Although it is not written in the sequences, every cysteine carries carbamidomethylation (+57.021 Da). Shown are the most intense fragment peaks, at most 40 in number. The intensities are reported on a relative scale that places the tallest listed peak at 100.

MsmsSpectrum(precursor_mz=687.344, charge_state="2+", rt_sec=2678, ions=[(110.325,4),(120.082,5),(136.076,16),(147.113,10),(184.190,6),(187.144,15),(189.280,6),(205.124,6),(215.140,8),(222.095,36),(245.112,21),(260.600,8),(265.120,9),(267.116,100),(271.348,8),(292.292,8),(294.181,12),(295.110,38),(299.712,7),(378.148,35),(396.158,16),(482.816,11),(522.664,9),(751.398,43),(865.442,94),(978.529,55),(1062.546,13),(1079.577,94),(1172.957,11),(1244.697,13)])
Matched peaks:
  147.113 y1 +K
  294.181 y2 +F
  751.398 y6
  865.442 y7 +N
  978.529 y8 +I
  1079.577 y9 +T
  295.110 b2 +MY
  396.158 b3 +T
  1062.546 y9-17
  378.148 b3-18
  267.116 a2
  187.144 internal-TI-28
  215.140 internal-TI
  265.120 internal-YT
  120.082 Imm-F
  136.076 Imm-Y
Likeliest peptide: MYTINSQLEFK 0.99
Calculated monoisotopic mass: 1372.6697 Da; Cleavages seen: 6 of 10; Organism: Homo sapiens; Neutral mass: 1372.673 Da

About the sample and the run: This sample is of Homo sapiens origin. The peptide ions were fragmented by HCD.